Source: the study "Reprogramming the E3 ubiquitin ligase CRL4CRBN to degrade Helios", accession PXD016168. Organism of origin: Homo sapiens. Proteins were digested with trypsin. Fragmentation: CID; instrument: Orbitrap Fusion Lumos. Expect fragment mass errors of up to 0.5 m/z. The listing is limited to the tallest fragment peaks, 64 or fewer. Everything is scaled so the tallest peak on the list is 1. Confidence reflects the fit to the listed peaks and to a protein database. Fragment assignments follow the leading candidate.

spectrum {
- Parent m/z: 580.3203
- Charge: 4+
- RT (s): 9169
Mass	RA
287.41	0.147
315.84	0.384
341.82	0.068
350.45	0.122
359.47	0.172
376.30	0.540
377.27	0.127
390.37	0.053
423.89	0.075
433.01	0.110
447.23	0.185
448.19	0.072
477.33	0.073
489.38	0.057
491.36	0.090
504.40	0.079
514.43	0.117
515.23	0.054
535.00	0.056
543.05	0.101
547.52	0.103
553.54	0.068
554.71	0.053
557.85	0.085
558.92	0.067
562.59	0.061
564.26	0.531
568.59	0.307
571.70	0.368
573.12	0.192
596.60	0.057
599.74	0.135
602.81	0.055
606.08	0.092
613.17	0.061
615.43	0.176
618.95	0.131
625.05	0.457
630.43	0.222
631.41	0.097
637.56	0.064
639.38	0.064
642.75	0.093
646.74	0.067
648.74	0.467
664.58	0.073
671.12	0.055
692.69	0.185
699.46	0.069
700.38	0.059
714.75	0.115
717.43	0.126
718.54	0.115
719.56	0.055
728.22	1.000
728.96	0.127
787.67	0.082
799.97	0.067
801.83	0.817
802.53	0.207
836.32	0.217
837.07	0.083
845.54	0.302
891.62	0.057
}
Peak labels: 376.30 (y1 +K[TMT6plex]); 447.23 (y2 +A); 504.40 (y3 +G); 287.41 (y4^2 +S[Dehydrated]); 630.43 (y5 +G); 315.84 (y5^2); 717.43 (y6 +S); 359.47 (y6^2); 433.01 (y7^2 +F); 714.75 (y13^2); 514.43 (b7^2); 543.05 (b8^2 +G); 692.69 (b11^2 +IEG); 728.22 (b12^2 +A); 801.83 (b13^2 +F); 699.46 (y6-H2O); 377.27 (y1 13C); 448.19 (y2 13C); 631.41 (y5 13C)
What it could be:
1. [TMT6plex]-YPSLSLHGIEGAFSGS[Dehydrated]GAK[TMT6plex] | 0.65
2. [TMT6plex]-YPSLSLHGIEGAFS[Dehydrated]GSGAK[TMT6plex] | 0.25
Protein match: Cytosolic non-specific dipeptidase (CNDP2, Q96KP4)
Position in protein: 311-329
Precursor neutral mass: 2317.252 Da